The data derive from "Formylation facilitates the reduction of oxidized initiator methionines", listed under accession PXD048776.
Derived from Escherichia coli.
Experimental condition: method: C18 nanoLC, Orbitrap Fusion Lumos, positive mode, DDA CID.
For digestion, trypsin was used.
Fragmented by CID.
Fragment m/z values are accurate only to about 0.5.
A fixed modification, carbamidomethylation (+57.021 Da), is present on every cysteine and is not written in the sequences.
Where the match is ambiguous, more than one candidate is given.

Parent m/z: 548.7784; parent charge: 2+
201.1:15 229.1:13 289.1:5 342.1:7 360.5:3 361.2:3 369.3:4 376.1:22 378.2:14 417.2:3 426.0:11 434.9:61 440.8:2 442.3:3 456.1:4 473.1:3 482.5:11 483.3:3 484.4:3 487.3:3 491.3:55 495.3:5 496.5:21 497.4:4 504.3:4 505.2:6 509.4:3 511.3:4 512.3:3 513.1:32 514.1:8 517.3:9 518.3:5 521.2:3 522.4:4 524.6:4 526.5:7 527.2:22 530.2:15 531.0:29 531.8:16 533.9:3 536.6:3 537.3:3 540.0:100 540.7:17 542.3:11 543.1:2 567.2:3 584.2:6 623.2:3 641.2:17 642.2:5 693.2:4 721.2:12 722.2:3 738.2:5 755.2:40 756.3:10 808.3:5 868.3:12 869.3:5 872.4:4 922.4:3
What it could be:
1. DLLNQHSNR - 99%
Modified residues: none
Mass error: +0.1 ppm
Bonds covered: 8 of 8
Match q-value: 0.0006
Protein: Catalase-peroxidase 1 (katG1, Q7A978)
Protein positions: 44-52
Species: Escherichia coli
Precursor neutral mass: 1095.542 Da
Cleavage: one end was not made by the enzyme
Ions assigned: 201.1 a2; 229.1 b2; 289.1 y2; 342.1 b3; 376.1 y3; 378.2 y6(2+); 434.9 y7(2+); 456.1 b4; 491.3 y8(2+); 513.1 y4; 514.1 y4 isotope; 540.0 prec-H2O(2+); 567.2 b5-NH3; 584.2 b5; 623.2 y5-H2O; 641.2 y5; 642.2 y5 isotope; 721.2 b6; 722.2 b6 isotope; 738.2 y6-NH3; 755.2 y6; 756.3 y6 isotope; 808.3 b7; 868.3 y7; 869.3 y7 isotope; 922.4 b8